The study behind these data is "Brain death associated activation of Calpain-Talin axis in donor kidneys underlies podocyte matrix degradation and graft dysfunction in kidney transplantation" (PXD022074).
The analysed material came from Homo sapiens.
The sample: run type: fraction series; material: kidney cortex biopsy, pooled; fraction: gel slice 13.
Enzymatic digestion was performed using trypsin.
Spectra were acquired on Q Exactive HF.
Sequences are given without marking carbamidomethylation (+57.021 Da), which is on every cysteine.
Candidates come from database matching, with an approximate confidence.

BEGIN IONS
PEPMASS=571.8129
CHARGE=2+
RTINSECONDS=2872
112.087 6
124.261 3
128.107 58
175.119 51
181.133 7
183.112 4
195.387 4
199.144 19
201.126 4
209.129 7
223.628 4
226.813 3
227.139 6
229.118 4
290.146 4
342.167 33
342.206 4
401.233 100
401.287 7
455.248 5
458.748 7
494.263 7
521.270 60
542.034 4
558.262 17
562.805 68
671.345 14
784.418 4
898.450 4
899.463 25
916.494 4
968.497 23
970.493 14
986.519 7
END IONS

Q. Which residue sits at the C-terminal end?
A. Arginine, symbol R.

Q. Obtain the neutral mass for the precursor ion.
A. By the relation M = (m/z − 1.00728) × 2, M is 1141.611 Da.

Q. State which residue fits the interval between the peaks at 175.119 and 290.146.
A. The gap amounts to 115.027; the matching residue is aspartate (D) at residue mass 115.027.

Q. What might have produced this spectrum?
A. [Acetyl]-LADLIERDR
Estimated probability: 85%

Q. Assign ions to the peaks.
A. 175.119 = y1; 290.146 = y2; 401.233 = y6^2+; 916.494 = y7; 458.748 = y7^2+; 494.263 = y8^2+; 227.139 = b2; 342.167 = b3; 455.248 = b4; 968.497 = b8; 558.262 = y4-NH3; 671.345 = y5-NH3; 784.418 = y6-NH3; 899.463 = y7-NH3; 970.493 = y8-NH3; 209.129 = b2-H2O; 128.107 = a1; 199.144 = a2; 562.805 = precursor-H2O^2+; 229.118 = int. DL; 112.087 = immonium R-NH3